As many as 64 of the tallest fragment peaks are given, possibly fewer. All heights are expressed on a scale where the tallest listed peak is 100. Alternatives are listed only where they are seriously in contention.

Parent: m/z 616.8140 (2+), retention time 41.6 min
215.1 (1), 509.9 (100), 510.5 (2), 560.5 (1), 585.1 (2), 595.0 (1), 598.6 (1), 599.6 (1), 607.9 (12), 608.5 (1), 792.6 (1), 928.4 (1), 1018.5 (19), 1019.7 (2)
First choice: ITPEDMQISAK
How sure: probable, 90%
Runners-up: none
Modified residues: none | Monoisotopic mass: 1231.6118 Da | Backbone bonds with an ion: 2 of 10 | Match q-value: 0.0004 | Observed mass: 1231.613 Da | Order not fixed by the main ion series: I1-T2, P3-I8, S9-K11
Peak annotations:
215.1 1 b2
509.9 100 y9++
510.5 2 n/a
560.5 1 n/a
585.1 2 n/a
595.0 1 n/a
598.6 1 n/a
599.6 1 n/a
607.9 12 parent-H2O++
608.5 1 n/a
792.6 1 n/a
928.4 1 b8
1018.5 19 y9
1019.7 2 y9 isotope

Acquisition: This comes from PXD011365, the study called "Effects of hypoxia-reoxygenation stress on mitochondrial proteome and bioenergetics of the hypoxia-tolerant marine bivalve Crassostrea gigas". Sample organism: Magallana gigas. The proteins underwent trypsin digestion. Tandem mass spectra were obtained by CID. Fragments were measured at unit resolution, so match them within 0.5 m/z.